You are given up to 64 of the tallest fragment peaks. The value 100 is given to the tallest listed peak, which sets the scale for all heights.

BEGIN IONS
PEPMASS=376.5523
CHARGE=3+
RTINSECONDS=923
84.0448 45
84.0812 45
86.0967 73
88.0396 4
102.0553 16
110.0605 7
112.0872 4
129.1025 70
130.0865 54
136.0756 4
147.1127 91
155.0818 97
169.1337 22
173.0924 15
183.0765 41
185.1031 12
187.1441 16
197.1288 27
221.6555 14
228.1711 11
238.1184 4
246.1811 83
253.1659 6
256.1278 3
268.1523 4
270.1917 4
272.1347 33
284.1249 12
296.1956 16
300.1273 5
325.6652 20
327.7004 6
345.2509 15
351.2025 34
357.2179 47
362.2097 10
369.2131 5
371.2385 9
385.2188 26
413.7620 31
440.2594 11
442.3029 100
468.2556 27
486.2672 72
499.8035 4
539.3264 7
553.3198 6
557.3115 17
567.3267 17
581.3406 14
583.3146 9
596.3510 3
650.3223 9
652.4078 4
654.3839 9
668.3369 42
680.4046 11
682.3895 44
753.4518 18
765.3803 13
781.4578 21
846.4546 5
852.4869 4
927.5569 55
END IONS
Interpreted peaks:
147.1127,y1
246.1811,y2
345.2509,y3
442.3029,y4
221.6555,y4(2+)
357.2179,y6(2+)
413.7620,y7(2+)
927.5569,y8
499.8035,y9(2+)
129.1025,y1-H2O
130.0865,y1-NH3
228.1711,y2-H2O
539.3264,y5-H2O
183.0765,b2-H2O
284.1249,b3-H2O
668.3369,b6-H2O
765.3803,b7-H2O
102.0553,a1
173.0924,a2
169.1337,int PV-CO
197.1288,int PV
270.1917,int IR
272.1347,int RD
296.1956,int PVV
371.2385,int TIR
385.2188,int IRD
468.2556,int RDPV
486.2672,int TIRD
84.0448,E-H2O immonium
84.0812,K-NH3 immonium
86.0967,L/I immonium
88.0396,D immonium
112.0872,R-NH3 immonium
Suggested sequence: EATIRDPVVK (0.99)
Molecular formula: C49H86N14O16
Monoisotopic mass: 1126.6346 Da
Mass error: +0.4 ppm
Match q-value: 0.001
Organism: Sordaria macrospora
Neutral mass: 1126.635 Da
Stretches of unproven order: R5-D6

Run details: The sample was taken from Sordaria macrospora. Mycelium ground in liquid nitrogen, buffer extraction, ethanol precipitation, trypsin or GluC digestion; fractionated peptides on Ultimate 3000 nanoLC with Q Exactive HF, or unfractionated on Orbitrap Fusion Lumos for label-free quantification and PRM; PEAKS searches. Sample details: strain: R19027 (wild type); genotype: wild type; genome: PRJNA391581; material: mycelium; time: 7 days; medium: BMM liquid medium; method: trypsin digestion, pH 8. Digestion: trypsin.